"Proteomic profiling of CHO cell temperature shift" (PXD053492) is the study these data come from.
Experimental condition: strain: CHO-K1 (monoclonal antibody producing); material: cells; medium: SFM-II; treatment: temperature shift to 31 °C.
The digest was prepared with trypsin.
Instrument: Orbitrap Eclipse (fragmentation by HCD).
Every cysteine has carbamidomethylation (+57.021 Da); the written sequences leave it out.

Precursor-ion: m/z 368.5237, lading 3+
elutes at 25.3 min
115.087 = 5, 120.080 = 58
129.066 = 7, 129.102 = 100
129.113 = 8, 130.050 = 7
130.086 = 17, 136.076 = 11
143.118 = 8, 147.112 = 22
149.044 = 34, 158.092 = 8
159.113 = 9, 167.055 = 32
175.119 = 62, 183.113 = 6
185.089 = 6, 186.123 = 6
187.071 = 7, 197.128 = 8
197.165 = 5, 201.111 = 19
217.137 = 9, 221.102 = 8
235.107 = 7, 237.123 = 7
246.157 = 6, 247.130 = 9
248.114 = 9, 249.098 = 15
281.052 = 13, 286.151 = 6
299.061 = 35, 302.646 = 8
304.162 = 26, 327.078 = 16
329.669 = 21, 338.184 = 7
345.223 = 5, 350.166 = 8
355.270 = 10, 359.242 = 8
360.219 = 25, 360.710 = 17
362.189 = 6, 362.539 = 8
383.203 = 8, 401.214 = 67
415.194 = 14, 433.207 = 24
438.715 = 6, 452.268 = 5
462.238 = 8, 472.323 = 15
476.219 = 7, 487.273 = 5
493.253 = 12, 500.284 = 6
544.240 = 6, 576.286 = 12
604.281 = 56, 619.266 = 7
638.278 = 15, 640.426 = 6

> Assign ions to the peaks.
y3 401.214 | y1 175.119 | imm(F) 120.080 | b5 604.281 | y2 304.162 | y3++ 201.111 | a5 576.286 | imm(R) 129.113 | b5++ 302.646 | y1-NH3 158.092 | y3-H2O 383.203 | b4 476.219 | y2-H2O 286.151 | y4 500.284

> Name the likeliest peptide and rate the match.
FRDGQVPER - 0.99

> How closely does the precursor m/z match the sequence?
Since the calculated m/z is 368.5246, the error works out to -2.4 ppm.